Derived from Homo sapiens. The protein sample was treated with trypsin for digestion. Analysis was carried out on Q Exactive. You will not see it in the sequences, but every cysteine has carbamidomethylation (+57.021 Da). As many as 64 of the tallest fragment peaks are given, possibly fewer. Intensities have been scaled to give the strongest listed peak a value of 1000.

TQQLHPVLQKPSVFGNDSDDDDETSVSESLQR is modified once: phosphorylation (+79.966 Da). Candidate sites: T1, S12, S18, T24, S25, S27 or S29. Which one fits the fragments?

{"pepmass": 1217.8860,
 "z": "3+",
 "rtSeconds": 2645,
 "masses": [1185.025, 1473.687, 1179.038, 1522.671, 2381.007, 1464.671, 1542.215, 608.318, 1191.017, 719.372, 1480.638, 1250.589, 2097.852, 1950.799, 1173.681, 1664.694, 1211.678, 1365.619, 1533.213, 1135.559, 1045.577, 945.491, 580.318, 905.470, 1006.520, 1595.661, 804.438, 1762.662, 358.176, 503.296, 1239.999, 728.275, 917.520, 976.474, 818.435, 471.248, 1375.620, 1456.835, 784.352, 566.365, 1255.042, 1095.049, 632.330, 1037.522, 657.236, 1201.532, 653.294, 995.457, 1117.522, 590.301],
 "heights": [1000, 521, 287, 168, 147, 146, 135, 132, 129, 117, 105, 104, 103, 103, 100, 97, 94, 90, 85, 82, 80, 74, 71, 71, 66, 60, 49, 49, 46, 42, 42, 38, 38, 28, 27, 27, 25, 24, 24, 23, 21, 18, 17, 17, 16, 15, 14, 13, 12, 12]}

It is S18, and not S12, that fits b17++ at 945.491, b13 at 1456.835 and y15 at 1762.662. A modification at S18 accounts for y11 at 1250.589, y12 at 1365.619 and y13 at 1480.638, whereas one at T24 does not. S18, not S25, is consistent with y11 at 1250.589, y12 at 1365.619 and y13 at 1480.638. The site is S18, that is, TQQLHPVLQKPSVFGNDS[Phospho]DDDDETSVSESLQR.

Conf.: 0.99
Peak assignments:
503.296,y4
632.330,y5
719.372,y6
818.435,y7
905.470,y8
1006.520,y9
1135.559,y10
1250.589,y11
1365.619,y12
1480.638,y13
1595.661,y14
1762.662,y15
1239.999,y22++
1522.671,y27++
358.176,b3
471.248,b4
608.318,b5
804.438,b7
917.520,b8
1045.577,b9
1173.681,b10
1456.835,b13
945.491,b17++
1201.532,b21++
1664.694,y15-H3PO4
1950.799,y18-H3PO4
2097.852,y19-H3PO4
2381.007,y22-H3PO4
1191.017,y22-H3PO4++
1255.042,y23-H3PO4++
1375.620,y25-H3PO4++
1473.687,y27-H3PO4++
1542.215,y28-H3PO4++
590.301,b5-H2O
1037.522,b19-H3PO4++
1095.049,b20-H3PO4++
580.318,a5
566.365,internal PVLQK